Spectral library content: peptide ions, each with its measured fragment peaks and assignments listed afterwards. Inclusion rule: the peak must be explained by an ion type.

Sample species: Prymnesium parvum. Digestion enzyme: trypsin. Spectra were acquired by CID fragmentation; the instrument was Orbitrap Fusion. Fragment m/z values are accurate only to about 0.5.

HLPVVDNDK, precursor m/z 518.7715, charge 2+
223.2/29.0 a2
251.2/77.8 b2
376.2/5.2 y3
510.1/77.5 precursor-H2O 2+
510.7/18.3 precursor-NH3 2+
661.3/3.6 b6
662.2/1.8 b6 iso1
786.4/100.0 y7
787.4/41.2 y7 iso1
890.5/4.9 b8
Confidence: 0.98

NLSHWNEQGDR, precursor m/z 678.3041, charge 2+
200.1/13.8 a2
290.1/11.6 y2
452.2/16.9 b4
458.2/61.2 y4-NH3
475.3/21.3 y4
521.2/22.7 y8 2+
564.8/45.3 y9 2+
604.3/9.9 y5
638.2/14.5 b5
669.8/100.0 precursor-H2O 2+
718.4/39.1 y6
881.6/9.3 b7
904.4/60.4 y7
1009.5/8.0 b8
1041.4/40.5 y8
1128.5/24.8 y9
1181.5/14.5 b10
Confidence: 0.99